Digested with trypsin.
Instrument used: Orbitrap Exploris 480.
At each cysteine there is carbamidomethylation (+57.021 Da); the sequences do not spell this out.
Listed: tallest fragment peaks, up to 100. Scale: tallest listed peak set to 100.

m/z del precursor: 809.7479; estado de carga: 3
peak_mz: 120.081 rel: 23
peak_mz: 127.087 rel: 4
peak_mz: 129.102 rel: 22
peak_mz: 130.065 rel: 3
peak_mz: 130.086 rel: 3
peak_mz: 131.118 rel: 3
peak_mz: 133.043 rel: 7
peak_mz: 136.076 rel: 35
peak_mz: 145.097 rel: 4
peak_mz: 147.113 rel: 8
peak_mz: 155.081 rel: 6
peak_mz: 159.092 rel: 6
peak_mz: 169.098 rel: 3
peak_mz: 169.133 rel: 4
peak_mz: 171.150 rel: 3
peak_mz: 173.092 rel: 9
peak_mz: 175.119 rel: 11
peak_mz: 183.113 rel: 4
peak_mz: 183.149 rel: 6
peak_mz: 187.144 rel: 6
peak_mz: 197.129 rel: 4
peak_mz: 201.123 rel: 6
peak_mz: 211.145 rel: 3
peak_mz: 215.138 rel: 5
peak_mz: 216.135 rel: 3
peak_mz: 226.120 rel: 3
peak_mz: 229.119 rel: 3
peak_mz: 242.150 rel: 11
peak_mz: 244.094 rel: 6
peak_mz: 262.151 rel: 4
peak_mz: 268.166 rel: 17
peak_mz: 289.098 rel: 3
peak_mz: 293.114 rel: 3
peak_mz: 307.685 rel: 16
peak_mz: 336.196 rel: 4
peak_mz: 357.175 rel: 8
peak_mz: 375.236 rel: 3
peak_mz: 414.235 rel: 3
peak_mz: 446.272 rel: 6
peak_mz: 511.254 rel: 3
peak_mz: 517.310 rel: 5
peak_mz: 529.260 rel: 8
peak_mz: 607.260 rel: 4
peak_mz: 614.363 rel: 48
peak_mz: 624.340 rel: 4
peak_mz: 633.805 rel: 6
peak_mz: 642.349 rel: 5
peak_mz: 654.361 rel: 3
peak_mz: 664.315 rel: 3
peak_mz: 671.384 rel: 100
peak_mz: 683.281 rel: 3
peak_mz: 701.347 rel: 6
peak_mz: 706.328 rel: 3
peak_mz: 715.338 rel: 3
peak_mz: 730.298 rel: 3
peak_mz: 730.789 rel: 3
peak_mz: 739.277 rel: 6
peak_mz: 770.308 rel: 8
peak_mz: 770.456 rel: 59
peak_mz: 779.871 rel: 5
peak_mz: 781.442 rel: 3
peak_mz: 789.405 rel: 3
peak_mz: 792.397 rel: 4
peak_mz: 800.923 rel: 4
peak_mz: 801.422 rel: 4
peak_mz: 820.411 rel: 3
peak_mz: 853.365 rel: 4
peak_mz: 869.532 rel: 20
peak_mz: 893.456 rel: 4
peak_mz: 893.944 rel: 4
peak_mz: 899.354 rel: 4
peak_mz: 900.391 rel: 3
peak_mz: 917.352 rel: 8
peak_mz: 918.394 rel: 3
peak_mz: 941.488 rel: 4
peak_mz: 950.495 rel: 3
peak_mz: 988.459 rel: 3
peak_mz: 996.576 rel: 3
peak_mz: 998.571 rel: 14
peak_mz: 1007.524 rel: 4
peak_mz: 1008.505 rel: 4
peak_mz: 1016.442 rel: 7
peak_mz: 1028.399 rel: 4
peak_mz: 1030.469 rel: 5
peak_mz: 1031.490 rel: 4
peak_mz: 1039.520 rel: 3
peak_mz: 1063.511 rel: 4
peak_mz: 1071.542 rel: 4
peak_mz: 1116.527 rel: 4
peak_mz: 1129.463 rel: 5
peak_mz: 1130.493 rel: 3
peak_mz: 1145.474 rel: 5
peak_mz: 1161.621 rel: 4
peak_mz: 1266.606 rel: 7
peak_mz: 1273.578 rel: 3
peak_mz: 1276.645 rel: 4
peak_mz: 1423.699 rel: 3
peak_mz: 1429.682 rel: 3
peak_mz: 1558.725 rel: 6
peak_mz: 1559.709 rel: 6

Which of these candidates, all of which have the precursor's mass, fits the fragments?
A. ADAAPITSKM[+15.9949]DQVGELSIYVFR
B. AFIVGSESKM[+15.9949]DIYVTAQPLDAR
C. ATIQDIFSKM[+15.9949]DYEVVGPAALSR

C: ATIQDIFSKM[+15.9949]DYEVVGPAALSR.

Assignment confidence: confident, 99%
Fragment annotation:
175.12 → y1
262.15 → y2
375.24 → y3
446.27 → y4
517.31 → y5
614.36 → y6
307.69 → y6^2
671.38 → y7
336.20 → y7^2
770.46 → y8
869.53 → y9
998.57 → y10
1161.62 → y11
1276.65 → y12
1423.70 → y13
893.46 → y16^2
1071.54 → y19^2
173.09 → b2
414.24 → b4
529.26 → b5
642.35 → b6
789.41 → b7
1266.61 → b11
633.81 → b11^2
1429.68 → b12
715.34 → b12^2
1558.73 → b13
779.87 → b13^2
654.36 → y7-17
941.49 → y17-17^2
155.08 → b2-18
268.17 → b3-18
511.25 → b5-18
624.34 → b6-18
706.33 → b12-18^2
145.10 → a2
169.10 → internal PA
183.11 → internal LS-18
187.14 → internal TI-28
197.13 → internal TI-18
201.12 → internal LS
215.14 → internal TI
216.14 → internal SK
226.12 → internal GPA
229.12 → internal DI
242.15 → internal IQ
244.09 → internal QD
293.11 → internal YE
357.18 → internal IQD
120.08 → immonium F
136.08 → immonium Y